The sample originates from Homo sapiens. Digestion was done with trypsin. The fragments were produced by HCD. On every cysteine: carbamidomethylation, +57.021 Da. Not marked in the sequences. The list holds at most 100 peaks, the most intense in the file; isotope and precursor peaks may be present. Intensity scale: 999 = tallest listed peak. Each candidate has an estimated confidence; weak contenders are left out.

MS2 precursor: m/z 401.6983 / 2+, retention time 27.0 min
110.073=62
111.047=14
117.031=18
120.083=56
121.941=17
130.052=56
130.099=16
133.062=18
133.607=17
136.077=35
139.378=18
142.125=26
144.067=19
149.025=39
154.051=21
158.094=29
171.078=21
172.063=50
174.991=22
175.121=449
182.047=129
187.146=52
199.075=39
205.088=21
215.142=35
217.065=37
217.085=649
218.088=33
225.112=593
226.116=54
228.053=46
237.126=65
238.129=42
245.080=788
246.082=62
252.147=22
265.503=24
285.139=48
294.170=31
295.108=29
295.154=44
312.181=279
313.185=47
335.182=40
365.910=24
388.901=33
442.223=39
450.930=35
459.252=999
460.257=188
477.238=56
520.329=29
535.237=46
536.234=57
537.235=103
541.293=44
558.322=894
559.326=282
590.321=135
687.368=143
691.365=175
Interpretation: N(+0.98)EVFHR
Assignment confidence: very high, 99%
Close rivals: none in contention
Mods: deamidation on N1
Error: +6.3 ppm
Matched intensity: 70%
Backbone bonds with an ion: 5 of 5
Residues whose order the peaks leave open: none
Identified fragments: 175.121 (y1) | 312.181 (y2) | 459.252 (y3) | 558.322 (y4) | 687.368 (y5) | 245.080 (b2) | 158.094 (y1-NH3) | 294.170 (y2-H2O) | 295.154 (y2-NH3) | 442.223 (y3-NH3) | 541.293 (y4-NH3) | 335.182 (y5-H2O++) | 228.053 (b2-NH3) | 217.085 (a2) | 285.139 (int. FH) | 110.073 (H immonium) | 120.083 (F immonium) | 218.088 (a2 isotope) | 246.082 (b2 isotope) | 313.185 (y2 isotope) | 460.257 (y3 isotope) | 559.326 (y4 isotope)